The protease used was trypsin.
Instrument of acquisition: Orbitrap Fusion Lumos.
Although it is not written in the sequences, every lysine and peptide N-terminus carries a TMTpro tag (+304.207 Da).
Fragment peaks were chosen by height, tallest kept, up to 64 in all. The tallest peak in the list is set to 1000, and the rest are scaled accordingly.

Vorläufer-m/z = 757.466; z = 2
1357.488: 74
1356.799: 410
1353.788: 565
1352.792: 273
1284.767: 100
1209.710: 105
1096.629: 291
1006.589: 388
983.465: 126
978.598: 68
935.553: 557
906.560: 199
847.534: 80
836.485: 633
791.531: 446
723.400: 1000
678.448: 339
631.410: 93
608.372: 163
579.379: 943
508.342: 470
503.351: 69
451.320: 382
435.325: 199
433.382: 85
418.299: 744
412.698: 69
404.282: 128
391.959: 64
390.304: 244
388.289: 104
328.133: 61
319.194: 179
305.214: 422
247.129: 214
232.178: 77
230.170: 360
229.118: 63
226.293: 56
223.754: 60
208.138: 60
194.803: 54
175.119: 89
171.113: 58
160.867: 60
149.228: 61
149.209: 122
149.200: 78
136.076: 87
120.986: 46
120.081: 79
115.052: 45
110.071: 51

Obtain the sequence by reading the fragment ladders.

The precursor at m/z 757.466 with charge 2+ has a neutral mass of 1512.917 Da.

With water plus a proton (19.018) as the starting point, the y ladder from the C-terminus reads:
y1 451.320: +432.302 = K(+304.21)
y2 508.342: +57.022 = G
y3 579.379: +71.037 = A
y4 678.448: +99.069 = V
y5 791.531: +113.083 = L/I
y6 906.560: +115.029 = D
y7 1096.629: +190.069 = W(+3.99)
Last y -> MH+ (whole peptide): 417.30 = L/I with the terminal +304.21

In the b series, reading runs from the N-terminus and begins at a proton (1.007):
b1 418.299: +417.292 = L/I with the terminal +304.21
b2 608.372: +190.073 = W(+3.99)
b3 723.400: +115.028 = D
b4 836.485: +113.085 = L/I
b5 935.553: +99.068 = V
b6 1006.589: +71.036 = A
Difference between MH+ less water and the last b ion: 489.33 = maybe G + K(+304.21); order not shown

The peptide matched here is LW[+3.9949]DLVAGK; its mass is calculated as 1512.916 Da. Caveat: nothing in these steps tells L from I.

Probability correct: 90%
Assignments:
  723.400 b3
  579.379 y3
  418.299 b1
  836.485 b4
  935.553 b5
  508.342 y2
  791.531 y5
  305.214 whole tag
  1006.589 b6
  451.320 y1
  678.448 y4
  1096.629 y7
  390.304 a1
  906.560 y6
  608.372 b2
  978.598 a6
  229.118 DL internal
  171.113 VA internal